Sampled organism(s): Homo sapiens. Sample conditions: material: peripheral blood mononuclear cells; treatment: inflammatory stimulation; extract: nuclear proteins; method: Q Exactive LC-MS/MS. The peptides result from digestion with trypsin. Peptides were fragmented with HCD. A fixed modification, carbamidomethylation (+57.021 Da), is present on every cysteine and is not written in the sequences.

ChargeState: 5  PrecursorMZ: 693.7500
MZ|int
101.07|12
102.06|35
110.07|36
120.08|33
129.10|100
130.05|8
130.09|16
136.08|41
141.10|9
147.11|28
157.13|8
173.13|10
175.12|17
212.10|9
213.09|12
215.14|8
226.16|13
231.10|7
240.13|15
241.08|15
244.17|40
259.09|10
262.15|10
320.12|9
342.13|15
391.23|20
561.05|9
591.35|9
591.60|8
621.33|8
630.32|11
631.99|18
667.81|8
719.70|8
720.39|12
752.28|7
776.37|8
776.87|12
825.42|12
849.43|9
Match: Q(deam)TEEKEKKEKPKSDKTEEIAEEEETVFPK (80%); or QTEEKEKKEKPKSDKTEEIAEEEETVFPK as its M+1 isotope (10%)
Species: Homo sapiens
Interpreted peaks for the leading candidate: 102.06 (a1), 120.08 (immonium F), 129.10 (y1-H2O), 130.09 (y1-NH3), 147.11 (y1), 213.09 (b2-H2O), 226.16 (y2-H2O), 231.10 (b2), 244.17 (y2), 342.13 (b3-H2O), 391.23 (y3), 591.35 (y5), 621.33 (b10-H2O++), 630.32 (b10++), 720.39 (y6), 849.43 (y7)